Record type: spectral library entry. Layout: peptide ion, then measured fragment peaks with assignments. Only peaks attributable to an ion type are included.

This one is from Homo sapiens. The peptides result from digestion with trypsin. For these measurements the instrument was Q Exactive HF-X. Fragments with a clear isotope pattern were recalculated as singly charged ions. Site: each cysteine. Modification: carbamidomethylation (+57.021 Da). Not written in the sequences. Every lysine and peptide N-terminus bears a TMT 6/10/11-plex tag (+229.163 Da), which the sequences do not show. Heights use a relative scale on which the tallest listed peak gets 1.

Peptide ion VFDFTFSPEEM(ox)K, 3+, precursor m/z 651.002
'120.081': 1.000 <immonium F>
'157.097': 0.043 <internal SP-CO>
'167.081': 0.039 <internal SP-H2O>
'185.092': 0.058 <internal SP>
'199.108': 0.209 <internal PE-CO>
'227.102': 0.223 <internal PE>
'230.170': 0.398 <intact tag>
'301.243': 0.108 <a1+>
'329.238': 0.196 <b1+>
'356.145': 0.063 <internal PEE>
'376.275': 0.389 <y1+>
'459.312': 0.233 <y2-CH4SO+>
'476.307': 0.102 <b2+>
'523.311': 0.116 <y2+>
'588.355': 0.284 <y3-CH4SO+>
'591.334': 0.709 <b3+>
'710.407': 0.053 <a4+>
'717.398': 0.206 <y4-CH4SO+>
'738.402': 0.372 <b4+>
'781.396': 0.105 <y4+>
'811.455': 0.085 <a5+>
'814.451': 0.457 <y5-CH4SO+>
'821.439': 0.441 <b5-H2O+>
'839.450': 0.504 <b5+>
'860.438': 0.051 <y5-H2O+>
'878.449': 0.460 <y5+>
'901.483': 0.059 <y6-CH4SO+>
'958.525': 0.069 <a6+>
'968.506': 0.040 <b6-H2O+>
'986.520': 0.114 <b6+>
'1045.557': 0.047 <a7+>
'1055.542': 0.074 <b7-H2O+>
'1073.550': 0.073 <b7+>
Est. probability: 0.99

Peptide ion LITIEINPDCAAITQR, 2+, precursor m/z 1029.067
'175.119': 0.244 <y1+>
'230.113': 0.067 <internal TQ>
'230.170': 1.000 <intact tag>
'315.259': 0.408 <a1+>
'343.254': 0.885 <b1+>
'387.198': 0.073 <y3-NH3+>
'404.225': 0.073 <y3+>
'428.343': 0.110 <a2+>
'456.338': 0.503 <b2+>
'515.191': 0.098 <internal PDCAA>
'539.375': 0.104 <b3-H2O+>
'557.386': 0.493 <b3+>
'652.459': 0.090 <b4-H2O+>
'670.470': 0.195 <b4+>
'799.512': 0.546 <b5+>
'819.413': 0.596 <y7+>
'912.597': 0.184 <b6+>
'1026.639': 0.277 <b7+>
'1031.493': 0.293 <y9+>
'1145.535': 0.196 <y10+>
'1258.618': 0.232 <y11+>
'1387.662': 0.239 <y12+>
'1500.746': 0.119 <y13+>
'1601.793': 0.308 <y14+>
'1714.876': 0.189 <y15+>
'2057.118': 0.823 <precursor+>
Est. probability: 0.99

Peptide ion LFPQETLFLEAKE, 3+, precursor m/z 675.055
'102.055': 0.097 <immonium E>
'120.081': 0.438 <immonium F>
'215.139': 0.073 <internal TL>
'226.118': 0.109 <internal PQ>
'230.170': 0.433 <intact tag>
'233.165': 0.151 <internal LF-CO>
'243.134': 0.064 <internal LE>
'261.160': 0.085 <internal LF>
'343.254': 0.194 <b1+>
'355.161': 0.068 <internal PQE>
'429.302': 0.086 <internal AK>
'490.323': 1.000 <b2+>
'576.356': 0.480 <y3+>
'587.376': 0.072 <b3+>
'687.387': 0.073 <y4-H2O+>
'687.439': 0.072 <a4+>
'705.398': 0.501 <y4+>
'715.434': 0.550 <b4+>
'818.483': 0.266 <y5+>
'844.477': 0.483 <b5+>
'927.514': 0.636 <b6-H2O+>
'945.525': 0.478 <b6+>
'965.550': 0.192 <y6+>
'1040.599': 0.071 <b7-H2O+>
'1058.608': 0.190 <b7+>
Est. probability: 0.99

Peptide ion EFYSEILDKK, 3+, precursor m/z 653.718
'120.081': 0.160 <immonium F>
'136.076': 0.273 <immonium Y>
'230.170': 0.585 <intact tag>
'331.217': 0.063 <a1+>
'359.212': 0.113 <b1+>
'376.275': 0.144 <y1+>
'506.281': 0.059 <b2+>
'669.344': 0.048 <b3+>
'733.532': 0.231 <y2+>
'885.419': 0.084 <b5+>
'1959.135': 1.000 <precursor+>
Est. probability: 0.99